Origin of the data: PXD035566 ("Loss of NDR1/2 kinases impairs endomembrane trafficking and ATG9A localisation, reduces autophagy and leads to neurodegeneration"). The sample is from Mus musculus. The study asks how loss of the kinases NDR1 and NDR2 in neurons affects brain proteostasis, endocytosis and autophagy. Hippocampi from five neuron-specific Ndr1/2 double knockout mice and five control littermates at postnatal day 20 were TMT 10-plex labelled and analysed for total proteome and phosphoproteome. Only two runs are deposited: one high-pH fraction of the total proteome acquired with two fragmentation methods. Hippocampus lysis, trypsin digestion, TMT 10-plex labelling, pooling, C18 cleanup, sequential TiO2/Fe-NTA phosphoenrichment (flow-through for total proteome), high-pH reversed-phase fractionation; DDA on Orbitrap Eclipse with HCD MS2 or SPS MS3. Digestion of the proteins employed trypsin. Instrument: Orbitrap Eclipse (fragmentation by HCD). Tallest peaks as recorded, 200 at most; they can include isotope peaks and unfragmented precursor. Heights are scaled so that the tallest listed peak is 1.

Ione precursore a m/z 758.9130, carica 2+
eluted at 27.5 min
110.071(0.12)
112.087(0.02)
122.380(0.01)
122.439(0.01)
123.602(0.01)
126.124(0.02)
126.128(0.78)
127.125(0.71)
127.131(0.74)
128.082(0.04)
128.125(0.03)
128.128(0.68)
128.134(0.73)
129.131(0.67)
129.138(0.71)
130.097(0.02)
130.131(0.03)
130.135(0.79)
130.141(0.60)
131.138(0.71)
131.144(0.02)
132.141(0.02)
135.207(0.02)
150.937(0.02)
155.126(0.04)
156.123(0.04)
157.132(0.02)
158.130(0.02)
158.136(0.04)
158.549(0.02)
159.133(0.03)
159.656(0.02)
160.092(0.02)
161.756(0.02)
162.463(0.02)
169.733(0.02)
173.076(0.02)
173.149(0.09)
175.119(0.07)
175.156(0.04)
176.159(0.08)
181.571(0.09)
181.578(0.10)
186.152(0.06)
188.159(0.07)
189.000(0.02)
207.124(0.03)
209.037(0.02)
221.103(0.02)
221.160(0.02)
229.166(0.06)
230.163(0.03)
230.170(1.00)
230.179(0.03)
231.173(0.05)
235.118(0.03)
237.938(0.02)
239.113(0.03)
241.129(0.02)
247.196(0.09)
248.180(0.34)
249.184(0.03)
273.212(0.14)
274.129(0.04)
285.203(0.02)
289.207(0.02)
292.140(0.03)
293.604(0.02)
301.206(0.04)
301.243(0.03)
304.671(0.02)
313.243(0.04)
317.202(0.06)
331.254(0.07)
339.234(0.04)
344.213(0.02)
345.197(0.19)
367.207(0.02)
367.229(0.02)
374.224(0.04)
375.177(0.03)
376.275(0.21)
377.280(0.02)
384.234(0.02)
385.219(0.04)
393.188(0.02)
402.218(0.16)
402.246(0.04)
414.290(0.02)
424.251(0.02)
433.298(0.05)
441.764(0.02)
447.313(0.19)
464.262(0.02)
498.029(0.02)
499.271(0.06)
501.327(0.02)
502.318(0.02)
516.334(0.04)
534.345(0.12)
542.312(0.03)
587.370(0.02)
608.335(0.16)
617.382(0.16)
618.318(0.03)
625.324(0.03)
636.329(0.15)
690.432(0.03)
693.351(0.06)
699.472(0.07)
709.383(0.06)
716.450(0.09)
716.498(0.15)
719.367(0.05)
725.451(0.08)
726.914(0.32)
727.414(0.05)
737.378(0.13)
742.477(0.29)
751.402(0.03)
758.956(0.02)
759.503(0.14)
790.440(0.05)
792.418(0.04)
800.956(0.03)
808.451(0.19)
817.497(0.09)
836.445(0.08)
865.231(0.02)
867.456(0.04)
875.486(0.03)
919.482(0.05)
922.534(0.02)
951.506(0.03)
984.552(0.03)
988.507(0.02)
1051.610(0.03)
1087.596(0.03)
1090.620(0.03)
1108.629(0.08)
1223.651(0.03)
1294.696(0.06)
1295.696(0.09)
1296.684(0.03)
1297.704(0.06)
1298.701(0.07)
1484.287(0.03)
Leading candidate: [TMT6plex]-DGPHTVM[Oxidation]SAK[TMT6plex] 99%
Molecular formula: C59[13C]8H111N15[15N]2O20S
Error: -0.4 ppm
Intensity explained: 72%
Source protein: Nuclear receptor coactivator 7 (Ncoa7, Q6DFV7)
Species: Mus musculus
Peaks accounted for: 110.071 immonium H | 126.124 reporter ion | 126.128 reporter ion | 127.125 reporter ion | 127.131 reporter ion | 128.125 reporter ion | 128.128 reporter ion | 128.134 reporter ion | 129.131 reporter ion | 129.138 reporter ion | 130.131 reporter ion | 130.135 reporter ion | 130.141 reporter ion | 131.138 reporter ion | 131.144 reporter ion | 132.141 reporter ion M+1 | 230.170 cleaved tag | 231.173 cleaved tag M+1 | 292.140 int GPH | 317.202 a1 | 345.197 b1 | 374.224 a2 | 376.275 y1 | 377.280 y1 M+1 | 393.188 int GPHT | 402.218 b2 | 447.313 y2 | 499.271 b3 | 516.334 y3-H2O | 534.345 y3 | 608.335 a4 | 617.382 y4-CH4SO | 618.318 b4-H2O | 636.329 b4 | 709.383 a5 | 716.450 y5-CH4SO | 719.367 b5-H2O | 726.914 p-CH4SO^2 | 727.414 p-CH4SO^2 M+1 | 737.378 b5 | 808.451 a6 | 817.497 y6-CH4SO | 836.445 b6 | 919.482 b7-CH4SO | 1051.610 y8-CH4SO | 1108.629 y9-CH4SO